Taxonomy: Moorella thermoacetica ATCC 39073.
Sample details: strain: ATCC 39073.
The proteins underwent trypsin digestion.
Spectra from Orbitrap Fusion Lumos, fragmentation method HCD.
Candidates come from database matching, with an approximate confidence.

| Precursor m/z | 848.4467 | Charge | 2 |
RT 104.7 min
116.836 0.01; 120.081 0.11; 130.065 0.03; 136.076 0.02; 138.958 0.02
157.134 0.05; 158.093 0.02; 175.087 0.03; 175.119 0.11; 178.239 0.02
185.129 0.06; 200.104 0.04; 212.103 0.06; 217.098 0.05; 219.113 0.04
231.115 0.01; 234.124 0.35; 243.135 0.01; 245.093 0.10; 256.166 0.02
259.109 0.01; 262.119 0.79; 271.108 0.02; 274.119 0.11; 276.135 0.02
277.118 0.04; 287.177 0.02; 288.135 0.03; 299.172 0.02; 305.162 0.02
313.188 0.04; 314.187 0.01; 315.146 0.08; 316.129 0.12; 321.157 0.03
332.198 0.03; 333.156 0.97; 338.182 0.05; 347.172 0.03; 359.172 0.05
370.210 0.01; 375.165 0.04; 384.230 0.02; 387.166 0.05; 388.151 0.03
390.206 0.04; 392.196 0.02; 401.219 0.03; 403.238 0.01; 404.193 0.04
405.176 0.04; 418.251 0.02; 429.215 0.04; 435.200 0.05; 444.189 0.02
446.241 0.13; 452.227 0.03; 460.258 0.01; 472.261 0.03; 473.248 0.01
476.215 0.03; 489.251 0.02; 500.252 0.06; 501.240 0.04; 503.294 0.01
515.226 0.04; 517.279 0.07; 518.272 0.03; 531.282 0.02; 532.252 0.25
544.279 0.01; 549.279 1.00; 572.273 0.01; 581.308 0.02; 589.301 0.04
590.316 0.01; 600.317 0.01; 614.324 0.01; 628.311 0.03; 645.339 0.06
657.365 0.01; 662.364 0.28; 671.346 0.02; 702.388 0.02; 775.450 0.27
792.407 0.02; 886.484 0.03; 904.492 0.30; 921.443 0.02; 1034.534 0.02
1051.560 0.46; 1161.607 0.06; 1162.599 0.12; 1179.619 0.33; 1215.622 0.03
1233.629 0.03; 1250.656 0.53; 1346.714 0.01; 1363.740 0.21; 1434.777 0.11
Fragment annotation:
120.081 → immonium F
136.076 → immonium Y
157.134 → internal AL-CO
158.093 → y1-NH3+
175.119 → y1+
185.129 → internal AL
200.104 → internal AQ
212.103 → internal PN
219.113 → internal FA
234.124 → a2+
243.135 → internal EL
245.093 → b2-NH3+
256.166 → internal ALA
259.109 → internal FE-H2O
262.119 → b2+
276.135 → internal QF
277.118 → internal FE
305.162 → a3+
313.188 → internal LAQ
315.146 → b3-H2O+
316.129 → b3-NH3+
321.157 → y2-NH3+
332.198 → internal FAL
333.156 → b3+
338.182 → y2+
347.172 → internal AQF
375.165 → internal PNY
387.166 → internal QFE-H2O
390.206 → internal FEL
403.238 → internal FALA
405.176 → internal QFE
429.215 → b4-NH3+
435.200 → y3-NH3+
446.241 → b4+
452.227 → y3+
460.258 → internal LAQF
476.215 → internal AQFE
500.252 → b5-NH3+
517.279 → b5+
532.252 → y4-NH3+
549.279 → y4+
581.308 → y9-H2O++
590.316 → y9++
628.311 → b6-NH3+
645.339 → b6+
662.364 → y5+
775.450 → y6+
792.407 → b7+
886.484 → y7-H2O+
904.492 → y7+
921.443 → b8+
1034.534 → b9+
1051.560 → y8+
1161.607 → y9-H2O+
1162.599 → y9-NH3+
1179.619 → y9+
1233.629 → y10-NH3+
1250.656 → y10+
1346.714 → y11-NH3+
1363.740 → y11+
1434.777 → y12+
Candidate: NFALAQFELLPNYR (confidence 0.99)
Formula: C80H118N20O21 | Theoretical neutral mass: 1694.8780 Da | Error: +0.5 ppm | Backbone bonds with an ion: 12 of 13 | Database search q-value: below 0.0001 | Source protein: Pyridoxal-5'-phosphate-dependent enzyme, beta subunit (Moth_2000, Q2RGZ3) | Precursor neutral mass: 1694.879 Da